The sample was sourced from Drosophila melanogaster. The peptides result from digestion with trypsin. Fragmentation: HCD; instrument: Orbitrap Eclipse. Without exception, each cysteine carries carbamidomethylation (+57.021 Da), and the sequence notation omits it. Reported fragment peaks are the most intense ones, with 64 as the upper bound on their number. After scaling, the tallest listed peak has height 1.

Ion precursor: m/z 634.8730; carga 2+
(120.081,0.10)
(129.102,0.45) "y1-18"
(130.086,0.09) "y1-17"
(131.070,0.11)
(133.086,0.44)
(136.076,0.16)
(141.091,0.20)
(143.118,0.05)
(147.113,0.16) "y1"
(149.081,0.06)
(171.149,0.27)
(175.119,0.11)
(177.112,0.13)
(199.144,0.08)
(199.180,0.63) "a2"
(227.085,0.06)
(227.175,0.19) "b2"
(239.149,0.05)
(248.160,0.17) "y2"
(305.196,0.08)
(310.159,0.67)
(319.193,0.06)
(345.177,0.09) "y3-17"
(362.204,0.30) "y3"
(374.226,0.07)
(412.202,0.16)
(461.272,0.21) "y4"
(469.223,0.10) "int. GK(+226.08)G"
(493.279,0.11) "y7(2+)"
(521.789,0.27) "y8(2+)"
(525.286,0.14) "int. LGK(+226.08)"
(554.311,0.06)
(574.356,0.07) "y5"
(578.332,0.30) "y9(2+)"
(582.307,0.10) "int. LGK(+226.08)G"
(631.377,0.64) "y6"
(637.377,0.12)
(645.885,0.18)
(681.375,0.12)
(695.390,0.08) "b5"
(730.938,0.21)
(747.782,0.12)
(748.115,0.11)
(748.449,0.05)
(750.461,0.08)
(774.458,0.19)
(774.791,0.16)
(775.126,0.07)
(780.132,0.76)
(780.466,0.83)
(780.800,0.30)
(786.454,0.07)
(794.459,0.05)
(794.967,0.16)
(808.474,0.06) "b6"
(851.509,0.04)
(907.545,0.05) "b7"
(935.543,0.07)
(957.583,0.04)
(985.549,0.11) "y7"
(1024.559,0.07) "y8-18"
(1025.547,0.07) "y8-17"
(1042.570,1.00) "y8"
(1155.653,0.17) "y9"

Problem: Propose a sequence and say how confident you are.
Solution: ILGK(+226.08)GLVNTK (highly likely)

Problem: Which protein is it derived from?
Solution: DEAD-box helicase Dbp80 (Dbp80, O61305), residues 46 to 55.

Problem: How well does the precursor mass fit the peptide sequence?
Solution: Error -0.6 ppm vs. calculated m/z 634.8734.

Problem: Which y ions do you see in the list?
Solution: y1, y2, y3, y4, y5, y6, y7, y8 and y9.